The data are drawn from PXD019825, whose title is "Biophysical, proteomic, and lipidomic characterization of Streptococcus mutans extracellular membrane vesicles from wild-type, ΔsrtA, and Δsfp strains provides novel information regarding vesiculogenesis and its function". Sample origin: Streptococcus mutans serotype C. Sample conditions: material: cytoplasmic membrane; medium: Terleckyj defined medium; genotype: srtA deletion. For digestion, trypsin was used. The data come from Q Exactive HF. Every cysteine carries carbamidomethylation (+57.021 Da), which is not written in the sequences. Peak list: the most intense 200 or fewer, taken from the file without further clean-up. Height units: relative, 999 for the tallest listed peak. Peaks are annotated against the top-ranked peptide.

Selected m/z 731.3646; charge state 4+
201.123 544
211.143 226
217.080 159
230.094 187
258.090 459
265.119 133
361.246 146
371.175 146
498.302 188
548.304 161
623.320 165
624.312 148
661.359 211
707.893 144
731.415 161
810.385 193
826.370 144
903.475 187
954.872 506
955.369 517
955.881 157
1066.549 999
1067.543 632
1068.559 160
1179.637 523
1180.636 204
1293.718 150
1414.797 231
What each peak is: 361.246 -> y3 +TLK; 498.302 -> y4 +H; 661.359 -> y5 +Y; 903.475 -> y7 +EI; 1066.549 -> y8 +Y; 1179.637 -> y9 +I; 201.123 -> b2 +SI; 826.370 -> b8-H2O; 217.080 -> TD internal; 230.094 -> PC-CO internal; 258.090 -> PC internal; 371.175 -> PCL internal; 1067.543 -> y8 isotope; 1180.636 -> y9 isotope
Assignment: SITDPCLGWENTQQLIYEIYHTLK (0.90)
PTMs: only the fixed ones
Calculated mass: 2921.4269 Da
Precursor mass error: +0.8 ppm
Intensity explained: 61%
Bond coverage: 7 of 23
Taxon: Streptococcus mutans